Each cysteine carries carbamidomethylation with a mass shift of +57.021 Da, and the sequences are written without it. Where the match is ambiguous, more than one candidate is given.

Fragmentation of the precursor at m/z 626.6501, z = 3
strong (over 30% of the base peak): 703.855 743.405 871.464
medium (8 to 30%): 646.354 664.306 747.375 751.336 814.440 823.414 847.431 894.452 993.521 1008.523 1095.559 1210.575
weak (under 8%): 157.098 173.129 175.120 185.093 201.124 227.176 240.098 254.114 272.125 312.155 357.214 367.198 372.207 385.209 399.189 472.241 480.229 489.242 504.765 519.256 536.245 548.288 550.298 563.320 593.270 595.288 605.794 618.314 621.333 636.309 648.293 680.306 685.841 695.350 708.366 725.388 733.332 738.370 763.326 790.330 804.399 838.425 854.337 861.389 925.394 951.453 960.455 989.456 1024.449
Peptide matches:
1. SPSLSPVDSHGAPPSSSLR | 99%
Molecular formula: C79H128N24O29 | Calculated mass: 1876.9279 Da | Share of listed intensity explained: 70% | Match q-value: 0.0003 | Taxon: Toxoplasma gondii | Measured neutral mass: 1876.928 Da | Residues the ladder does not order: S1-P2, P6-V7, P14-L18
Assignments: [(157.098, "a2"), (173.129, "internal-SL-CO"), (175.120, "y1"), (185.093, "b2"), (201.124, "internal-SL"), (254.114, "b3-H2O"), (272.125, "b3"), (312.155, "internal-PVD"), (357.214, "a4"), (367.198, "b4-H2O"), (372.207, "y7++"), (385.209, "b4"), (399.189, "internal-SPVD"), (472.241, "b5"), (504.765, "y10++"), (536.245, "internal-PVDSH"), (593.270, "internal-PVDSHG"), (605.794, "y12++"), (646.354, "y6"), (703.855, "y14++"), (738.370, "y15-H2O++"), (743.405, "y7"), (747.375, "y15++"), (814.440, "y8"), (838.425, "y17-H2O++"), (847.431, "y17++"), (871.464, "y9"), (1008.523, "y10"), (1095.559, "y11"), (1210.575, "y12")]

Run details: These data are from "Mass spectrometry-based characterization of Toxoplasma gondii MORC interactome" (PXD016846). Species in the dataset: Toxoplasma gondii RH and Toxoplasma gondii PRU. Digestion: trypsin.